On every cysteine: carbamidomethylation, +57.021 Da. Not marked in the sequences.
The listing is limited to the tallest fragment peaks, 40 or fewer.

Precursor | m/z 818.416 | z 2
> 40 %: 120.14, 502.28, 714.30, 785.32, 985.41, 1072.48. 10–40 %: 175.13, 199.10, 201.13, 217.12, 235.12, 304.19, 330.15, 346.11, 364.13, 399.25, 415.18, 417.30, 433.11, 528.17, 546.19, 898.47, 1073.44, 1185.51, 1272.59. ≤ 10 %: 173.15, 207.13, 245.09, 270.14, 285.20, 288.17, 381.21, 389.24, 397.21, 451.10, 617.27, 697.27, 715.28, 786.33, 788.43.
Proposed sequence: ESFSLSSLAPDLVDR
Confidence: near certain
Modifications: none; Intensity explained: 79%; Bonds covered: 12 of 14; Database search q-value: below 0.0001; Organism: Salmonella phage; Order not fixed by the main ion series: E1-S2, V13-D14
Peaks accounted for:
175.13	y1
389.24	y3
502.28	y4
617.27	y5
714.30	y6
785.32	y7
898.47	y8
985.41	y9
1072.48	y10
1185.51	y11
1272.59	y12
217.12	b2
364.13	b3
451.10	b4
697.27	y6-17
199.10	b2-18
346.11	b3-18
433.11	b4-18
546.19	b5-18
120.14	immonium F
715.28	y6 13C
786.33	y7 13C
1073.44	y10 13C

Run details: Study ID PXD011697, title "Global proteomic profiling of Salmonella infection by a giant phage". The sample was prepared from Salmonella phage SPN3US. Conditions of this sample: material: cells; medium: M9CA medium with glucose. Proteolytic enzyme: trypsin. The instrument in this experiment was Orbitrap Fusion Lumos. Fragment m/z values are accurate only to about 0.5.